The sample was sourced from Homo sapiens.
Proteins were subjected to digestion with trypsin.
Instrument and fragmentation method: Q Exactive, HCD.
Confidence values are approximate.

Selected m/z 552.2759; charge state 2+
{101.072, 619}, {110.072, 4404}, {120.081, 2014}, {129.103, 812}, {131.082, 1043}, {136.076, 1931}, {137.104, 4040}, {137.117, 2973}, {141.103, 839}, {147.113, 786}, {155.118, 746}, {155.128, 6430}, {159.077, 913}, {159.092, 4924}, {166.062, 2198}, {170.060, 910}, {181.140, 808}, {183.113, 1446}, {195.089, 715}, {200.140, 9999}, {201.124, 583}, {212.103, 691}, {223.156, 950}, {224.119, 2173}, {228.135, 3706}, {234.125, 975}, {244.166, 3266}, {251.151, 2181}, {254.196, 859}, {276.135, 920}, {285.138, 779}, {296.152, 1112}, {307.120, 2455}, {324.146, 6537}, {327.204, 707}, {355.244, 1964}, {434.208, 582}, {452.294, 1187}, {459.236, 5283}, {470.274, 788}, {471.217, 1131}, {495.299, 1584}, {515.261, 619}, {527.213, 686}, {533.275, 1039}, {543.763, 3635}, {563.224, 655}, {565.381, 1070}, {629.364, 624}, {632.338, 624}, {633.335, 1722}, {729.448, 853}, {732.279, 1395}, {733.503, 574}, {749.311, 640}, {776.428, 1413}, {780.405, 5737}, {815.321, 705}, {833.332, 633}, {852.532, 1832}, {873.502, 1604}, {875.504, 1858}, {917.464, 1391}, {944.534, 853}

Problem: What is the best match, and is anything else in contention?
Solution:
1) WHFYDTVK[Label:13C(6)15N(2)] (0.99)

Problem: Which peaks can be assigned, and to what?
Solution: [(155.128, "y1"), (254.196, "y2"), (355.244, "y3"), (470.274, "y4"), (633.335, "y5"), (780.405, "y6"), (917.464, "y7"), (459.236, "y7^2+"), (324.146, "b2"), (471.217, "b3"), (749.311, "b5"), (137.117, "y1-18"), (296.152, "a2"), (543.763, "precursor-17^2+"), (183.113, "internal-TV-18"), (201.124, "internal-TV"), (285.138, "internal-HF"), (527.213, "internal-FYDT"), (563.224, "internal-HFYD"), (110.072, "imm. H"), (120.081, "imm. F"), (136.076, "imm. Y"), (159.092, "imm. W")]

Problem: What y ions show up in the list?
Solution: y1, y2, y3, y4, y5, y6 and y7.

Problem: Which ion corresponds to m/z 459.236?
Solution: m/z 459.236 is assigned as y7^2+, that is, the last 7 residues (HFYDTVK), charge 2+.